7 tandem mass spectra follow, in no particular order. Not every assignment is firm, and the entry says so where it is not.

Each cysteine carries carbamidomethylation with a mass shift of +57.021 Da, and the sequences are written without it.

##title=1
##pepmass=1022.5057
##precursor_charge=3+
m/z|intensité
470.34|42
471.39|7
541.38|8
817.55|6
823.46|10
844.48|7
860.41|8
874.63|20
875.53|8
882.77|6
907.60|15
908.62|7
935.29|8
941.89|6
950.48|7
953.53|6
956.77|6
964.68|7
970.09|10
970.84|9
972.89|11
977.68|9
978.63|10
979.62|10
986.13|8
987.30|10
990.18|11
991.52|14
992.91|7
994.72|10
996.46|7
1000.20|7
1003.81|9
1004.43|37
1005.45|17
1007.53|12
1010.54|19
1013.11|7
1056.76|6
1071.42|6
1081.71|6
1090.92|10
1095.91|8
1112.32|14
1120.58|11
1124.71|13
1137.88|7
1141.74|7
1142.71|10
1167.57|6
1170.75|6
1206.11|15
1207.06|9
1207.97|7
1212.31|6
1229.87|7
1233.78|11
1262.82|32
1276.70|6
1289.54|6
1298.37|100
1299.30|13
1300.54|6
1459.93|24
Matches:
1) LGDQDFFFGDSPTSLDAMVFGYIAPLIK with an M+1 precursor (confidence 0.90)
What each peak is:
y4: 470.34
y4 13C: 471.39
y5: 541.38
y7: 817.55
b7: 823.46
y8: 874.63
y8 13C: 875.53
b17^2+: 907.60
b18^2+: 972.89
b9-NH3 or y19-H2O^2+: 1010.54
y10: 1120.58
b21^2+: 1124.71
b10: 1142.71
b22^2+: 1206.11
y11-H2O: 1233.78
b23^2+: 1262.82
b24^2+: 1298.37
b27^2+: 1459.93

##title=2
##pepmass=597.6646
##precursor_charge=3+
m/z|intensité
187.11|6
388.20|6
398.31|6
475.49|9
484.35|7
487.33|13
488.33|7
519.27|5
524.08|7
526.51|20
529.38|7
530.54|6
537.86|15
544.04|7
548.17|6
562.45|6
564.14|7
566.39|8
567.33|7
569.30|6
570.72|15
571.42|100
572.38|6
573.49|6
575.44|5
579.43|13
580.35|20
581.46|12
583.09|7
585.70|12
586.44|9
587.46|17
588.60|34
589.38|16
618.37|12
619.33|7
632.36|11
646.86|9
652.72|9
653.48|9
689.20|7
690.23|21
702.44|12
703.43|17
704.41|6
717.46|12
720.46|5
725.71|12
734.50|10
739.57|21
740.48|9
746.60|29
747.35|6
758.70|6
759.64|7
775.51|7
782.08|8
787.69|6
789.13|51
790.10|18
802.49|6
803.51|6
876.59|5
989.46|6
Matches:
1) TLVGKN(deam)FVEVALDEKK (confidence 0.85)
2) anything else (confidence 0.15)
What each peak is:
a2: 187.11
y4: 519.27
y14^3+: 526.51
b11-H2O^2+: 571.42
b11^2+ or y10-H2O^2+: 580.35
a6: 586.44
y5: 632.36
y11^2+: 646.86
y6: 703.43
y6 13C: 704.41
y13^2+: 739.57
y14^2+: 789.13
y7: 802.49
b9: 989.46

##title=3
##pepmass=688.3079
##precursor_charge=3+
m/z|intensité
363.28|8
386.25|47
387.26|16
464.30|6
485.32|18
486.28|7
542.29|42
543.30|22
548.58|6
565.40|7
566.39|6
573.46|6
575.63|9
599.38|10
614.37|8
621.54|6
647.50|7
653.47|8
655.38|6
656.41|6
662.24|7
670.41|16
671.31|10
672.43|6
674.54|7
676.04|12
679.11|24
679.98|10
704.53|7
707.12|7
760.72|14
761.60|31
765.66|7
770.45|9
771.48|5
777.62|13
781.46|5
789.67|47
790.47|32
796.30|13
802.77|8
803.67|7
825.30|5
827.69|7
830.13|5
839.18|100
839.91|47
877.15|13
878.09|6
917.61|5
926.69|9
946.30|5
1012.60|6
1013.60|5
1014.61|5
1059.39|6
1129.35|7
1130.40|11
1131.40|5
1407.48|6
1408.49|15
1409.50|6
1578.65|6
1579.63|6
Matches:
1) YYDEMN(deam)ELAYDLGVPNR (confidence 0.85)
2) anything else (confidence 0.15)
What each peak is:
y3: 386.25
y3 13C: 387.26
y4: 485.32
y4 13C: 486.28
y5: 542.29
b10^2+: 647.50
y6: 655.38
b12^2+: 761.60
y7: 770.45
y7 13C: 771.48
b13^2+: 789.67
b14^2+: 839.18
b7: 946.30
b8: 1059.39
b9: 1130.40
b9 13C: 1131.40
b11: 1408.49
b11 13C: 1409.50
b13: 1578.65
b13 13C: 1579.63

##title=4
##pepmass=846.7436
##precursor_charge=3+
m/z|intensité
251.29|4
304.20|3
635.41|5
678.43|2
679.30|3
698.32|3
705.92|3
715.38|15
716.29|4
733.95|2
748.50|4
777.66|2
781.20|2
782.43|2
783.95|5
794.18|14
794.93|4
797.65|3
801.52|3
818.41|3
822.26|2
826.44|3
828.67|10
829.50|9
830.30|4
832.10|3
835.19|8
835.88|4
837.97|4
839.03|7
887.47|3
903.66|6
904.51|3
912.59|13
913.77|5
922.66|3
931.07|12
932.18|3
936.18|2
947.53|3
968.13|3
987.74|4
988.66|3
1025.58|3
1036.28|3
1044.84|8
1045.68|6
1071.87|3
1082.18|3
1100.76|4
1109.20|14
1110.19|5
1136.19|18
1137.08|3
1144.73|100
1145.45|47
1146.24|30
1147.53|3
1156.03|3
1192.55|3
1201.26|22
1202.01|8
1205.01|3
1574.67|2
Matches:
1) HLAENLSNVNSRD(me)ETEPQNQTK (confidence 0.35)
2) HLAENLSNVNSR(me)DETEPQNQTK (confidence 0.30)
3) HLAENLSNVNSRDE(me)TEPQNQTK (confidence 0.20)
4) anything else (confidence 0.15)
What each peak is for the leading candidate:
b2: 251.29
b3-H2O: 304.20
b6: 678.43
y6-NH3: 698.32
y6: 715.38
y6 13C: 716.29
b14^2+: 797.65
y7-H2O: 826.44
y15^2+: 887.47
b16^2+: 912.59
y16^2+: 931.07
y17^2+: 987.74
y18^2+: 1044.84
b19^2+: 1082.18
y19^2+: 1109.20
y20^2+: 1144.73
y21^2+: 1201.26

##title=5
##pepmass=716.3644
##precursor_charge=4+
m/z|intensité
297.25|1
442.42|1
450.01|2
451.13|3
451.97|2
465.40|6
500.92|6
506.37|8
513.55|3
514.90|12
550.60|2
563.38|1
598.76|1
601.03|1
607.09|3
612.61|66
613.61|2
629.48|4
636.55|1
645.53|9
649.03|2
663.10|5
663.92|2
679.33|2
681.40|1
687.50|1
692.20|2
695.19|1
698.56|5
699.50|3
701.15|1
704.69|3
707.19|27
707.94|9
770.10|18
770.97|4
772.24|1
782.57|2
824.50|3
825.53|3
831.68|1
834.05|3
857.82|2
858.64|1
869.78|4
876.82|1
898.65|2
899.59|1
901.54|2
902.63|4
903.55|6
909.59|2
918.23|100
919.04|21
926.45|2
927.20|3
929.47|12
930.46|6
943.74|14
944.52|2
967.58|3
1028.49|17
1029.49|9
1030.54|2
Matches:
1) PLHTFEGFVPAQPEEGDIPASHVLFK (confidence 0.90)
What each peak is:
b8^2+: 465.40
b9^2+: 514.90
y17^3+: 612.61
y18^3+: 645.53
y14^2+: 770.10
y15^2+: 834.05
y8: 898.65
y8 13C: 899.59
y17^2+: 918.23
b17^2+: 926.45
b8: 929.47
b8 13C: 930.46
y18^2+: 967.58
b9: 1028.49
b9 13C: 1029.49

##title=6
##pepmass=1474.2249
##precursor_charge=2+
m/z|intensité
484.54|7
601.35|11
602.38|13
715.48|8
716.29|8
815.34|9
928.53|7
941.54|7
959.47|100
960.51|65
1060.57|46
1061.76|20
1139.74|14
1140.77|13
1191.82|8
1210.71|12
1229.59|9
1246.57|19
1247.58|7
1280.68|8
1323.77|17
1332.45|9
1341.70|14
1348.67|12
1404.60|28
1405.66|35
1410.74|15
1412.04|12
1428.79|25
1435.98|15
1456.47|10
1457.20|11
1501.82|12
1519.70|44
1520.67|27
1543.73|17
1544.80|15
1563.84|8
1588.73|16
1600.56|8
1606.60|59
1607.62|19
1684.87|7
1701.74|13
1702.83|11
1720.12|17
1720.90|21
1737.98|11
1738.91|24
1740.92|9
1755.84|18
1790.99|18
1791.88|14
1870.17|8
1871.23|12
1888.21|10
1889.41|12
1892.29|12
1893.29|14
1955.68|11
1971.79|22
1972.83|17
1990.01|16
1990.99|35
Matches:
1) SGQISVNELQTALSN(deam)GTWTPFNPETVR (confidence 0.95)
What each peak is:
y5: 601.35
y6: 715.48
b8: 815.34
b9: 928.53
y8-H2O: 941.54
y8: 959.47
y8 13C: 960.51
y9: 1060.57
y9 13C: 1061.76
b11-H2O: 1139.74
b12-H2O: 1210.71
y10: 1246.57
y10 13C: 1247.58
b13-H2O: 1323.77
b13: 1341.70
y12: 1404.60
b14-H2O: 1410.74
b14: 1428.79
y13: 1519.70
y13 13C: 1520.67
b15: 1543.73
b15 13C: 1544.80
y14-H2O: 1588.73
b16: 1600.56
y14: 1606.60
y14 13C: 1607.62
b17-NH3: 1684.87
b17: 1701.74
b17 13C: 1702.83
y16: 1790.99
y16 13C: 1791.88
b19-NH3: 1971.79
b19-NH3 13C: 1972.83

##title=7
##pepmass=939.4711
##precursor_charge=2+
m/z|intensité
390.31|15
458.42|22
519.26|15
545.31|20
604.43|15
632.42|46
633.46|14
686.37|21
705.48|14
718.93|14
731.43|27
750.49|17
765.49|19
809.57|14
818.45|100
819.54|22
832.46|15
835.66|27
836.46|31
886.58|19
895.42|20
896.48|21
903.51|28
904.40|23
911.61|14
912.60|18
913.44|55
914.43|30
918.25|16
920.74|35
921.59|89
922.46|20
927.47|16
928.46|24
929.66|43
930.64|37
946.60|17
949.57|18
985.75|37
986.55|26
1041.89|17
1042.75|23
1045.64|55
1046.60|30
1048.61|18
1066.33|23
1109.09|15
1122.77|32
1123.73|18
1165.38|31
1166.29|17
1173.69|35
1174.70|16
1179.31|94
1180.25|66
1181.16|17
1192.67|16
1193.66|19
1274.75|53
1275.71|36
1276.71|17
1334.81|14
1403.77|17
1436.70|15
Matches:
1) ELCAETQVQSVLETAAK with an M+1 precursor (confidence 0.99)
What each peak is:
y4: 390.31
y5: 519.26
y6: 632.42
y6 13C: 633.46
b6-H2O: 686.37
y7: 731.43
y8: 818.45
y8 13C: 819.54
b7: 832.46
a8: 903.51
b8-H2O: 913.44
precursor-H2O^2+: 929.66
y9: 946.60
y10: 1045.64
y10 13C: 1046.60
y11: 1173.69
y11 13C: 1174.70
y12: 1274.75
y12 13C: 1275.71
y13: 1403.77

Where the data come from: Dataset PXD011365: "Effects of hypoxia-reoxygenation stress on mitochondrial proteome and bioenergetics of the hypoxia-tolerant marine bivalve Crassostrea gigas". The sample comes from Magallana gigas. Sample conditions: material: gill mitochondria; extract: phosphoprotein-enriched mitochondrial proteins. Protease: trypsin. The fragment scans are low resolution (about ±0.5 m/z).